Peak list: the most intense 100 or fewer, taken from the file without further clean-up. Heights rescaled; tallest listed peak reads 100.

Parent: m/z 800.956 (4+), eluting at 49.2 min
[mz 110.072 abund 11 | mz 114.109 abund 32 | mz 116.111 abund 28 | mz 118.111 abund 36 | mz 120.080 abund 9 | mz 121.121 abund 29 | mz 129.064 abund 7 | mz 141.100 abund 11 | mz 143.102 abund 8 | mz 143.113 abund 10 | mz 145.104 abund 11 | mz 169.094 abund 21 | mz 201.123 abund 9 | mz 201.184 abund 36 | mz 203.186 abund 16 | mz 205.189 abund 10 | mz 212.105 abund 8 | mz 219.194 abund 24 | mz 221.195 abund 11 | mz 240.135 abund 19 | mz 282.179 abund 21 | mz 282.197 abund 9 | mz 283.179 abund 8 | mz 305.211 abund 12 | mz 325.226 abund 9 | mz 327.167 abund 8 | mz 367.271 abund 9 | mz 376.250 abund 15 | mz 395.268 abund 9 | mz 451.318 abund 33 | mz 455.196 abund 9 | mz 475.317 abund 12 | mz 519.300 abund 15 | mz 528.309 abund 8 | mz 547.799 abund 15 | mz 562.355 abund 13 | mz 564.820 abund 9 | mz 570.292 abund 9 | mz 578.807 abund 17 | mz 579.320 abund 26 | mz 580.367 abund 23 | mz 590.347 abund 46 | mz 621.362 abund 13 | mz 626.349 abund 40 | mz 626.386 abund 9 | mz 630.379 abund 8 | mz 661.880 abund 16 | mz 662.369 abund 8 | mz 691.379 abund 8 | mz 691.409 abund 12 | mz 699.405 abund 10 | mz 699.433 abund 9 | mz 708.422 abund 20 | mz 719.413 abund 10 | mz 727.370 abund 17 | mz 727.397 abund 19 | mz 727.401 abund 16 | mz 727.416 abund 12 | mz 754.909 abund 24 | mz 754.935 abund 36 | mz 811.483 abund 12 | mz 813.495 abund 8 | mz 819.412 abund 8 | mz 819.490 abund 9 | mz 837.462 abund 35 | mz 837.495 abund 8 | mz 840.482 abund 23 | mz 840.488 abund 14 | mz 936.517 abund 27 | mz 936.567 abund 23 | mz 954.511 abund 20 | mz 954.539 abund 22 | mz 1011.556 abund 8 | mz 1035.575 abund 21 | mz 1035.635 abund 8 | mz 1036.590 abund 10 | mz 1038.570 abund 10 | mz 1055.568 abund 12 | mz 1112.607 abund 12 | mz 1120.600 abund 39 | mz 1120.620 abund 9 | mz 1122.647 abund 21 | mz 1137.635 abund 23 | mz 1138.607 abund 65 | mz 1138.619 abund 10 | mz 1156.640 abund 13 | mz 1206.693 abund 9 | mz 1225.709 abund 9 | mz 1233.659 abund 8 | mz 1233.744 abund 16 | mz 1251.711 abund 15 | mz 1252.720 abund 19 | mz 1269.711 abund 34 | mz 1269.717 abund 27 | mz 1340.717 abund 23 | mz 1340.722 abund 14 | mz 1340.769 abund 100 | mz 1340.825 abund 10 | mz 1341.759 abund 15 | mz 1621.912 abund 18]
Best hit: (itraq8)-AVDHINTTIAPALISSGLSVVEQEK(itraq8)
P(correct): 99%
Modifications: an iTRAQ 8-plex tag on the N-terminus and an iTRAQ 8-plex tag on K25
Theoretical neutral mass: 3199.7914 Da
Cleavages seen: 19 of 24
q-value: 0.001
Protein: phosphopyruvate hydratase (ENO2, A0ABI7YLD6)
Observed mass: 3199.795 Da
Order taken from the database: I14-L18, S19-V20
Fragment matches: 110.072 (imm H), 114.109 (reporter ion), 116.111 (reporter ion), 118.111 (reporter ion), 121.121 (reporter ion), 201.123 (int. IS), 240.135 (int. APA), 282.179 (int. IAP), 305.211 (whole tag), 376.250 (b1), 395.268 (int. PALI), 451.318 (y1), 475.317 (b2), 562.355 (a3), 570.292 (b8-17^2), 578.807 (b8^2), 580.367 (y2), 590.347 (b3), 626.349 (b9-18^2), 661.880 (b10-18^2), 662.369 (b10-17^2), 699.405 (a4), 708.422 (y3), 719.413 (b11^2), 727.401 (b4), 754.935 (b12^2), 837.462 (y4), 840.488 (b5), 936.517 (y5), 954.539 (b6), 1038.570 (b7-17), 1055.568 (b7), 1122.647 (y7), 1138.619 (b8-18), 1156.640 (b8), 1251.711 (b9-18), 1252.720 (b9-18 13C), 1269.711 (b9), 1340.769 (b10), 1621.912 (b13)

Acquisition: Origin (species): Felis catus. Sample conditions: time: 7 days post-infection. Digestion was done with trypsin. Spectra were acquired on TripleTOF 5600.